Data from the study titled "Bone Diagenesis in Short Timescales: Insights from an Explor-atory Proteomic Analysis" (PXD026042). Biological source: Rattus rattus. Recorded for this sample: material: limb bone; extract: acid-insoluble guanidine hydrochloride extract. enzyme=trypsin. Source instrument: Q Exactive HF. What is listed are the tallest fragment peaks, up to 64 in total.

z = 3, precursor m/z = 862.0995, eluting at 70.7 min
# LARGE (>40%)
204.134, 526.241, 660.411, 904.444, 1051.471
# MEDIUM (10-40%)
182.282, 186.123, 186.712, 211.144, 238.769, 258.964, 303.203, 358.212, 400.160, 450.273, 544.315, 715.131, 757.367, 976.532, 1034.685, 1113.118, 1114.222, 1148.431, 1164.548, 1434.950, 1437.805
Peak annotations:
m/z 204.134: y2
m/z 1051.471: b8
m/z 904.444: b7
m/z 660.411: y6
m/z 526.241: b8(2+)
m/z 450.273: y4
m/z 400.160: b3
m/z 757.367: b6
m/z 358.212: int. PFI
m/z 976.532: y9
m/z 303.203: y3
m/z 186.123: y2-H2O
m/z 1164.548: b9
m/z 211.144: int. PL
Candidates:
* FDHPFIFM[Oxidation]IVESETQSPLFVGK (highly likely, 90%)
Modifications: oxidation on M8
Calculated mass: 2583.2719 Da
Precursor mass error: +1.8 ppm
Share of listed intensity explained: 66%
Backbone bonds with an ion: 10 of 21
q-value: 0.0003
Observed mass: 2583.277 Da
Order taken from the database: F1-H3, P4-I6, V10-E13, T14-S16, P17-L18, G21-K22